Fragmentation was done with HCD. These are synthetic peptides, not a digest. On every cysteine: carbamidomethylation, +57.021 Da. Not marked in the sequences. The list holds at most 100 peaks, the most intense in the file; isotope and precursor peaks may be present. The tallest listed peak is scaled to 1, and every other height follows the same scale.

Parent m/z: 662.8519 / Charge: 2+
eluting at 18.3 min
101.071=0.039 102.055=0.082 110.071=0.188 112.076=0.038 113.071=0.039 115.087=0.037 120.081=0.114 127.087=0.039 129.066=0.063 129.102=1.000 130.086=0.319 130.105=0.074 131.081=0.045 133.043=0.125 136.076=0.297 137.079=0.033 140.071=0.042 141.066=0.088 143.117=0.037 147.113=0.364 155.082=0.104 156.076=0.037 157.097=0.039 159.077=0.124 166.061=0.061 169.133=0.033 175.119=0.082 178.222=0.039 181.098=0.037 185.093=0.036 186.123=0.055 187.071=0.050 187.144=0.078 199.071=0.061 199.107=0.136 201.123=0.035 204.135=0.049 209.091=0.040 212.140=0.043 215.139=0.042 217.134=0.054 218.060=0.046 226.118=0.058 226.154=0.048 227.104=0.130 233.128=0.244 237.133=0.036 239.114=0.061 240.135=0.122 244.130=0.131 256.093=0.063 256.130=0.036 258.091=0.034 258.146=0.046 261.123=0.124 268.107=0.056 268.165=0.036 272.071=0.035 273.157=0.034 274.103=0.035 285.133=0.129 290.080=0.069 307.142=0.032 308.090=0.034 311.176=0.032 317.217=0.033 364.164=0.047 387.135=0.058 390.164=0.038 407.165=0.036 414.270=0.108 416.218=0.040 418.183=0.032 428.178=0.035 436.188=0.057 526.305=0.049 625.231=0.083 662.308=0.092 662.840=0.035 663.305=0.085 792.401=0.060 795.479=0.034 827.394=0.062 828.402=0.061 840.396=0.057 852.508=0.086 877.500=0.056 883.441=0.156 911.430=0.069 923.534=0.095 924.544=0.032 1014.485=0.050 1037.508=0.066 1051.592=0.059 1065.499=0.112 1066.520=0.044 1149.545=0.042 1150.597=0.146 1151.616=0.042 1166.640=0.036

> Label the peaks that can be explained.
147.113 y1, 317.217 y3, 414.270 y4, 795.479 y8, 852.508 y9, 923.534 y10, 1051.592 y12, 526.305 y12(2+), 1166.640 y13, 159.077 b2, 274.103 b3, 840.396 b10, 911.430 b11, 1065.499 b13, 129.102 y1-H2O, 130.086 y1-NH3, 141.066 b2-H2O, 256.093 b3-H2O, 131.081 a2, 883.441 a11, 1037.508 a13, 226.118 int. AGP, 268.165 int. PGL, 130.105 y1-H2O 13C, 924.544 y10 13C

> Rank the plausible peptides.
GTDGAAGPRGAPGLK (confidence 99%)

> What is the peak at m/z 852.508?
The annotation at m/z 852.508 is y9, which stands for the last 9 residues (GPRGAPGLK), charge 1+.